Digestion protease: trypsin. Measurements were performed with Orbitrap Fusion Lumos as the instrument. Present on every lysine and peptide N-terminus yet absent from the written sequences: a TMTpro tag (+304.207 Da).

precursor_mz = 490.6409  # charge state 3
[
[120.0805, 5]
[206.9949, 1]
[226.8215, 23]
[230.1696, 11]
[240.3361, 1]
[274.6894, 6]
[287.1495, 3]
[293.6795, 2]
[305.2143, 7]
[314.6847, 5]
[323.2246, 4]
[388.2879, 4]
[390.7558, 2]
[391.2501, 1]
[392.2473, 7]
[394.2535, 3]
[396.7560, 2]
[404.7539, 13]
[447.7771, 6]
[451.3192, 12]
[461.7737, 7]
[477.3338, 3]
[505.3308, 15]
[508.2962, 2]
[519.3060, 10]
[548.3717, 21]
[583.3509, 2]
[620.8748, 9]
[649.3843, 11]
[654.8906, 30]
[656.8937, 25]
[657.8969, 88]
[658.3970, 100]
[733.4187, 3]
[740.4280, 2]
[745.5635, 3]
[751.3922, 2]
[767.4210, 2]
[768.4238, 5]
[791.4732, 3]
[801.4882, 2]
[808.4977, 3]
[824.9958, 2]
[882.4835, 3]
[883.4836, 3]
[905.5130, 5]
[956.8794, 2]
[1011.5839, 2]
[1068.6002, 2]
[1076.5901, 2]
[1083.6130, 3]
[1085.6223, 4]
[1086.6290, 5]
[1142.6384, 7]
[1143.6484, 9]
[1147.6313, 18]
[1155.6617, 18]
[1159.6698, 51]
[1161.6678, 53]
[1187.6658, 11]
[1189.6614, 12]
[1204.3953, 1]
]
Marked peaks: Imm-F 120.0805, y(2)++ 274.6894, tag ion 305.2143, b(1) 392.2473, b(4)++ 404.7539, y(1) 451.3192, b(5)++ 461.7737, a(2) 477.3338, b(2) 505.3308, y(2) 548.3717, b(4)-NH3 791.4732, y(4)-NH3 801.4882, b(4) 808.4977, b(5)-NH3 905.5130
Candidate sequences:
* SLFRNPK | near certain, 98%
Mods: only the fixed ones
Formula: C55[13C]14H114N14[15N]4O16
Calculated mass: 1468.9011 Da
Precursor error: -0.2 ppm
Precursor neutral mass: 1468.901 Da